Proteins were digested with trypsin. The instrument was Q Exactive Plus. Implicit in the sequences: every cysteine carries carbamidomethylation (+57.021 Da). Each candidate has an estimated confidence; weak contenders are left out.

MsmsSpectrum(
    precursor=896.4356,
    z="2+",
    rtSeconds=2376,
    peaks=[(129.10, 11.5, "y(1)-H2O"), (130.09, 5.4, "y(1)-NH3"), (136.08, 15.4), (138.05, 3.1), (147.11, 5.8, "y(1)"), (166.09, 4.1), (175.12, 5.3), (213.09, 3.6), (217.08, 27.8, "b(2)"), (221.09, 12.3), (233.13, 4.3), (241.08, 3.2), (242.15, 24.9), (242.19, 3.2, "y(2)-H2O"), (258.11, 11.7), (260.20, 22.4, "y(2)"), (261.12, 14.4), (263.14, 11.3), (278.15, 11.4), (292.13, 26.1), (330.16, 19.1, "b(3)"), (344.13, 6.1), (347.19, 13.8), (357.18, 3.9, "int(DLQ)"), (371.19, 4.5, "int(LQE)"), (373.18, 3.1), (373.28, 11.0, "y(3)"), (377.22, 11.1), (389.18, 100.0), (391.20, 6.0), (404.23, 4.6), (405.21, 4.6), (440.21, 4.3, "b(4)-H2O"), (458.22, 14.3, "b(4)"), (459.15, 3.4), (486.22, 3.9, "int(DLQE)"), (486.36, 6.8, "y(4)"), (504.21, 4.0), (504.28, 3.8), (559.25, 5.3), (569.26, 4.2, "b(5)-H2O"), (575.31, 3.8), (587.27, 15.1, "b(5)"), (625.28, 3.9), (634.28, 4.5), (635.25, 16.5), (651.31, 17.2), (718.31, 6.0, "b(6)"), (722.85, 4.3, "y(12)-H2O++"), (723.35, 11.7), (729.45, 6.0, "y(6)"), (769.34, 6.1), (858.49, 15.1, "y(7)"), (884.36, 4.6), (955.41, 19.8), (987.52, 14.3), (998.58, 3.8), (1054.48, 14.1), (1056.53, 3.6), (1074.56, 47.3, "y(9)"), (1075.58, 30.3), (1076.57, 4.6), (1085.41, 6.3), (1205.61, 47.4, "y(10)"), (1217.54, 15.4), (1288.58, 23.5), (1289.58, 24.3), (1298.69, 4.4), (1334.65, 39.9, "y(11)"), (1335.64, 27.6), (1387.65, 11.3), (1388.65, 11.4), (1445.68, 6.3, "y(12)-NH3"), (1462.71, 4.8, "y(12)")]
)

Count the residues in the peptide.
15 residues in total.

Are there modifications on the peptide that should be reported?
No, none.

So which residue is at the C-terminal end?
Lysine, i.e. K.

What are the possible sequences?
TDLQEMSEENELILK [confident, 99%]

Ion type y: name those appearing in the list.
y1, y2, y3, y4, y6, y7, y9, y10, y11 and y12.

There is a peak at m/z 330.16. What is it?
Peak m/z 330.16 -> b(3): the first 3 residues (TDL), charge 1+.

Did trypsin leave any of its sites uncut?
No site was missed.